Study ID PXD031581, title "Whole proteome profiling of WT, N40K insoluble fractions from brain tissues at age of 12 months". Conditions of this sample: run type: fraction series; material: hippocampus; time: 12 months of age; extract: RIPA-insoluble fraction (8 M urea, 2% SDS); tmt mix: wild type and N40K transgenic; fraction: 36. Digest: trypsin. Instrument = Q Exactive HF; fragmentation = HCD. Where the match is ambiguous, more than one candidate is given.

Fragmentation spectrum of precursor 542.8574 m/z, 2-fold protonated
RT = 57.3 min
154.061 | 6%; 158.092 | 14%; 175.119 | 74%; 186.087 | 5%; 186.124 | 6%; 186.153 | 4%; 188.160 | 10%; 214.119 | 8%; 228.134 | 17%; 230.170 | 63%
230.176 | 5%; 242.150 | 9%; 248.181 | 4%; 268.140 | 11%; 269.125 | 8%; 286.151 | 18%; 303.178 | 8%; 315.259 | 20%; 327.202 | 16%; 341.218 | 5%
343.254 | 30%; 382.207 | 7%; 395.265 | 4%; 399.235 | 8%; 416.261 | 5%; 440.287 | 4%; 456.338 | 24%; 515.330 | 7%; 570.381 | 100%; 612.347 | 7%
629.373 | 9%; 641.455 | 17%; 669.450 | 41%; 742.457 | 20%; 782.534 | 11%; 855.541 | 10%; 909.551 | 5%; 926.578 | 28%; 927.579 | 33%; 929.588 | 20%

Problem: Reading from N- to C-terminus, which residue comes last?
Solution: R (arginine).

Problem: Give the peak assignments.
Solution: y1 +R (175.12); y2 +Q (303.18); y3 +L (416.26); y4 +V (515.33); y5 +N (629.37); y6 +L (742.46); b1 +(+229.16)-L (343.25); b2 +L (456.34); b3 +N (570.38); b4 +V (669.45); b5 +L (782.53); y1-NH3 (158.09); y2-NH3 (286.15); y3-NH3 (399.24); y5-NH3 (612.35); a1 (315.26); a4 (641.46); int NV-CO (186.12); int NV (214.12); int LN (228.13); int LQ (242.15); int LNV (327.20); int VLQ (341.22); int LNVL (440.29); cleaved tag (230.17)

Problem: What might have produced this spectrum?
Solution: (+229.16)-LLNVLQR, 99%

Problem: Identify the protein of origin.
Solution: Carboxyl-terminal PDZ ligand of neuronal nitric oxide synthase protein (Nos1ap, Q9D3A8), residues 484 to 490.

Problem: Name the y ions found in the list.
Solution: y1, y2, y3, y4, y5 and y6.